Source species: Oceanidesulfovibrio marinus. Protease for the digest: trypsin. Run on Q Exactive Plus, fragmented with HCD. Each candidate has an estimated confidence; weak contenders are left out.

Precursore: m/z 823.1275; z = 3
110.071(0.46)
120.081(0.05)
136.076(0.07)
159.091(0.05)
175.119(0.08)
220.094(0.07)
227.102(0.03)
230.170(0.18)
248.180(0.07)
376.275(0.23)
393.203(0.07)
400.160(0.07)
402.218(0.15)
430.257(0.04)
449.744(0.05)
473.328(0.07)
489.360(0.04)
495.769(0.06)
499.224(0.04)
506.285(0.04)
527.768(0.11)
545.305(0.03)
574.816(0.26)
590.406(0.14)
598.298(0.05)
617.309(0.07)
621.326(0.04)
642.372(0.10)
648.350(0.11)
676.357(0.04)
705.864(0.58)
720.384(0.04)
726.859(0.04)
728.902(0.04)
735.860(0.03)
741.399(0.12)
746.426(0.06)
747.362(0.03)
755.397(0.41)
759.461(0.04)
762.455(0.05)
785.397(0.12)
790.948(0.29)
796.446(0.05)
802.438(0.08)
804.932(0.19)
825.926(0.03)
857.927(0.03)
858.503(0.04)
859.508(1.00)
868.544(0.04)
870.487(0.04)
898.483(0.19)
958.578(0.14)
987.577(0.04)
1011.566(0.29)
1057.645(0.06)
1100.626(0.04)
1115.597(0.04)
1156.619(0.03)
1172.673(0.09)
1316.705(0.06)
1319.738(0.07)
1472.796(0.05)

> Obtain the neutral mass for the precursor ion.
Applying (m/z − 1.00728) × 3 yields 2466.361 Da.

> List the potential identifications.
  [TMT6plex]-GDNTPAIIHFDVVPGDTLK[TMT6plex] (confidence 99%)

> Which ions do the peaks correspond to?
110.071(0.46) [imm H]
120.081(0.05) [imm F]
136.076(0.07) [?]
159.091(0.05) [?]
175.119(0.08) [?]
220.094(0.07) [?]
227.102(0.03) [?]
230.170(0.18) [whole tag]
248.180(0.07) [?]
376.275(0.23) [y1]
393.203(0.07) [?]
400.160(0.07) [int(HFD)]
402.218(0.15) [b2]
430.257(0.04) [y6^2]
449.744(0.05) [?]
473.328(0.07) [?]
489.360(0.04) [y2]
495.769(0.06) [?]
499.224(0.04) [?]
506.285(0.04) [?]
527.768(0.11) [?]
545.305(0.03) [?]
574.816(0.26) [b9^2]
590.406(0.14) [y3]
598.298(0.05) [?]
617.309(0.07) [b4]
621.326(0.04) [?]
642.372(0.10) [?]
648.350(0.11) [b10^2]
676.357(0.04) [?]
705.864(0.58) [b11^2]
720.384(0.04) [y11-17^2]
726.859(0.04) [?]
728.902(0.04) [y11^2]
735.860(0.03) [?]
741.399(0.12) [?]
746.426(0.06) [?]
747.362(0.03) [?]
755.397(0.41) [b12^2]
759.461(0.04) [?]
762.455(0.05) [y5]
785.397(0.12) [b6]
790.948(0.29) [?]
796.446(0.05) [?]
802.438(0.08) [?]
804.932(0.19) [b13^2]
825.926(0.03) [?]
857.927(0.03) [?]
858.503(0.04) [?]
859.508(1.00) [y6]
868.544(0.04) [?]
870.487(0.04) [a7]
898.483(0.19) [b7]
958.578(0.14) [y7]
987.577(0.04) [?]
1011.566(0.29) [b8]
1057.645(0.06) [y8]
1100.626(0.04) [?]
1115.597(0.04) [?]
1156.619(0.03) [?]
1172.673(0.09) [y9]
1316.705(0.06) [?]
1319.738(0.07) [y10]
1472.796(0.05) [?]
Further peaks fit a co-eluting peptide: [TMT6plex]-M[Oxidation]NQQLHGVSETMLIPLWAR [z=3] - 175.119 [y1], 642.372 [y5], 747.362 [b4], 868.544 [y7], 1100.626 [y9], 1316.705 [y11], 1472.796 [y13]